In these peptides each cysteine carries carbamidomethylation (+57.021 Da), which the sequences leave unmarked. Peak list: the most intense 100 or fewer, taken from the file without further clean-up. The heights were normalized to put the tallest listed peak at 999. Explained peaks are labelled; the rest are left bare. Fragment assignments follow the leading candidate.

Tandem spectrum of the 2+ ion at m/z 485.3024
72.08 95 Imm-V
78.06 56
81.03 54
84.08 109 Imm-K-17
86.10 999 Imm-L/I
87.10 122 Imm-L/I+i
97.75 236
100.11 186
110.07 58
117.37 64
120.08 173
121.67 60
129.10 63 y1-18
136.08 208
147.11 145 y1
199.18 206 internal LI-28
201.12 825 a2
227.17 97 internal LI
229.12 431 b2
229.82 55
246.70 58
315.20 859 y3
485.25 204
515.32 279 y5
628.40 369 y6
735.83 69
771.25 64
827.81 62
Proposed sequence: DLIITVPAK
Match probability: 0.99
Mods: none
Formula: C45H80N10O13
Calculated mass: 968.5906 Da
Backbone bonds with an ion: 5 of 8
Source protein: Uncharacterized protein (Fjoh_3953, A5FCV8)

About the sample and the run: Derived from Flavobacterium johnsoniae. Sample details: strain: CJ1827 (streptomycin-resistant derivative of ATCC 17061); material: cell lysate; medium: Casitone Yeast Extract (CYE); extract: anti-GFP co-immunoprecipitation after DSSO cross-linking. The peptides result from digestion with trypsin. Data acquired on Q Exactive Plus. Charge deconvolution was applied to those fragments whose charge was readable.